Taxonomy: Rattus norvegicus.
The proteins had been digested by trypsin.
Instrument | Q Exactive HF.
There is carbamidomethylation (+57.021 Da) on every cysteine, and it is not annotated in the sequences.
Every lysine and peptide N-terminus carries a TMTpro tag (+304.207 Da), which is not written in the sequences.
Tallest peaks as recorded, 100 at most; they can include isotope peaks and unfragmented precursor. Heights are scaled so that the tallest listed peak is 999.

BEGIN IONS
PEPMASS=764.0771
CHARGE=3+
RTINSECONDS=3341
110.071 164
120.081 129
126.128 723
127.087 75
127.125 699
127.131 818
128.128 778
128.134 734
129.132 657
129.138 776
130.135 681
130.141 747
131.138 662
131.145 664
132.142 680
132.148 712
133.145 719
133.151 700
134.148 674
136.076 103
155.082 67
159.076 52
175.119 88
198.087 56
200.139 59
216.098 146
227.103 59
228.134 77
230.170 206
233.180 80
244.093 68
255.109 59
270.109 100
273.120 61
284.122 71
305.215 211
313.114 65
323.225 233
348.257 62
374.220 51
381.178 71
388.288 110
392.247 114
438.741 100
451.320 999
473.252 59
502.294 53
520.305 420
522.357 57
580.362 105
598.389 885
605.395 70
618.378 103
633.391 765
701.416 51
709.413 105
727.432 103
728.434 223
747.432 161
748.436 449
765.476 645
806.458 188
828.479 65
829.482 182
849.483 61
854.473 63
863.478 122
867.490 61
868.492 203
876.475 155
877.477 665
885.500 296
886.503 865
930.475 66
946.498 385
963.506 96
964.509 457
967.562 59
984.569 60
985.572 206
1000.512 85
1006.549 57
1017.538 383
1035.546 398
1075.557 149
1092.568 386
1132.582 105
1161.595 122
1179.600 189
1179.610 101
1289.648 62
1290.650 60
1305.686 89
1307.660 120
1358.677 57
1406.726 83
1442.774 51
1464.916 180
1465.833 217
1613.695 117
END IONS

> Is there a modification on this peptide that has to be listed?
No modifications to list.

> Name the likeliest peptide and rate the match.
SQLNESAGSQVGTEFK (very high)

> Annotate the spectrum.
451.320 y1, 598.389 y2, 727.432 y3, 828.479 y4, 885.500 y5, 984.569 y6, 392.247 b1, 520.305 b2, 633.391 b3, 747.432 b4, 876.475 b5, 963.506 b6, 867.490 y5-H2O, 502.294 b2-H2O, 605.395 a3, 198.087 int SAG-H2O, 216.098 int SAG, 255.109 int GSQ-H2O, 273.120 int GSQ, 120.081 F immonium, 305.215 tag ion, 126.128 reporter ion, 127.125 reporter ion, 127.131 reporter ion, 128.128 reporter ion, 128.134 reporter ion, 129.132 reporter ion, 129.138 reporter ion, 130.135 reporter ion, 130.141 reporter ion, 131.138 reporter ion, 131.145 reporter ion, 132.142 reporter ion, 132.148 reporter ion, 133.145 reporter ion, 133.151 reporter ion, 134.148 reporter ion